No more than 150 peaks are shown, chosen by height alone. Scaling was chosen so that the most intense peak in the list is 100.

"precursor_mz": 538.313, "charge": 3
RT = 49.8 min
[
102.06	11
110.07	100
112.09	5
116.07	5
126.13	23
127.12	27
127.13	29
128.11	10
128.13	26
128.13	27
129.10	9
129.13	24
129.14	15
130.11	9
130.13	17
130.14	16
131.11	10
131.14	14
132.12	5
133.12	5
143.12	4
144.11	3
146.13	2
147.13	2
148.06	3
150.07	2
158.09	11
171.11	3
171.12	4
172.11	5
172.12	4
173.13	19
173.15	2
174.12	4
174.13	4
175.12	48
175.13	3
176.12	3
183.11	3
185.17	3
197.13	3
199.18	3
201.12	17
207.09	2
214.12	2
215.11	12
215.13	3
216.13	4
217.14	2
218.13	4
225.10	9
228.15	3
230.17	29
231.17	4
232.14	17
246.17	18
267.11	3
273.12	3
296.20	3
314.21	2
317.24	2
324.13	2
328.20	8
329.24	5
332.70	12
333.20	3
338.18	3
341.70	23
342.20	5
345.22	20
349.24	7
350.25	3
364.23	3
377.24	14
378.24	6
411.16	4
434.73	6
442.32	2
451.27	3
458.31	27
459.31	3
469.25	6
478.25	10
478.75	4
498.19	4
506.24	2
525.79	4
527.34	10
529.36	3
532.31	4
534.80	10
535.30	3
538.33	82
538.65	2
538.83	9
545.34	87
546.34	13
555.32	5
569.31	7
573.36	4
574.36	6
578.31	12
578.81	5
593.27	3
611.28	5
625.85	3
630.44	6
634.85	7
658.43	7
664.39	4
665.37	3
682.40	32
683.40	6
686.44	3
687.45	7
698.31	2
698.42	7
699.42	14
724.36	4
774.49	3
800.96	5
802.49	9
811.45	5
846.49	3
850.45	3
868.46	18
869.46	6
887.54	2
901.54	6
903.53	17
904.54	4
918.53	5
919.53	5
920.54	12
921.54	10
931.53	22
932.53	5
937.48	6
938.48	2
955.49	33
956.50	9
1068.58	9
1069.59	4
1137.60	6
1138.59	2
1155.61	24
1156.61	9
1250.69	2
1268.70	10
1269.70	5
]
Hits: no peptide assigned
Precursor neutral mass: 1611.917 Da

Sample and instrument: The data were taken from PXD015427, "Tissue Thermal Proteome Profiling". Material from Rattus norvegicus was analysed. Digested with trypsin. Setup: Q Exactive, HCD.